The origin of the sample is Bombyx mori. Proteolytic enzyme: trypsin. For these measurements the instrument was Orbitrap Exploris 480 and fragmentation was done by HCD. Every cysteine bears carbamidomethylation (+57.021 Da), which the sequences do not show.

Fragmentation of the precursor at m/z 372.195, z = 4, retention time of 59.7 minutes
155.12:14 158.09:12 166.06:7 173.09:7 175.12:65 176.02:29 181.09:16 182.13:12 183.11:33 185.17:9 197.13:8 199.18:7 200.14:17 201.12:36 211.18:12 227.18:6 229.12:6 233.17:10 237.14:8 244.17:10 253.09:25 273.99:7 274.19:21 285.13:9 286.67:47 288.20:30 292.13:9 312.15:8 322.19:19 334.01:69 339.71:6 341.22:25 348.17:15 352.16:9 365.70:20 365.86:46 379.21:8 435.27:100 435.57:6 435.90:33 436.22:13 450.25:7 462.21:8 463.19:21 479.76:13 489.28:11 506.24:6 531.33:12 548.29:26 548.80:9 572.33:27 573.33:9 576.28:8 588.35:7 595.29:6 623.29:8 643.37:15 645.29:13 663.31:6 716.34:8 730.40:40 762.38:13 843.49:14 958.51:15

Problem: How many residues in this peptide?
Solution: Peptide length = 12 residues.

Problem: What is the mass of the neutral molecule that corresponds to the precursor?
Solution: Subtract 1.00728 from the m/z and multiply the result by 4: 1484.751 Da.

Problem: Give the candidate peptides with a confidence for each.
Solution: YQVHDISAHFIR, probability 0.99

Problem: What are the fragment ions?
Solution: y(3)+ = 435.27, y(1)+ = 175.12, y(4)++ = 286.67, y(9)+++ = 365.86, y(6)+ = 730.40, IS internal = 201.12, IS-H2O internal = 183.11, y(2)+ = 288.20, y(4)+ = 572.33, y(9)++ = 548.29, HD internal = 253.09, y(6)++ = 365.70, y(5)++ = 322.19, y(5)+ = 643.37, y(8)+ = 958.51, y(7)+ = 843.49, y(8)++ = 479.76, y(1)-NH3+ = 158.09, VHD internal = 352.16, b(2)+ = 292.13, VH internal = 237.14, DI internal = 229.12

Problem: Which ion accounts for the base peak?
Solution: That peak, m/z 435.27, is y(3)+: the last 3 residues (FIR), charge 1+.

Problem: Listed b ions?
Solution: b2.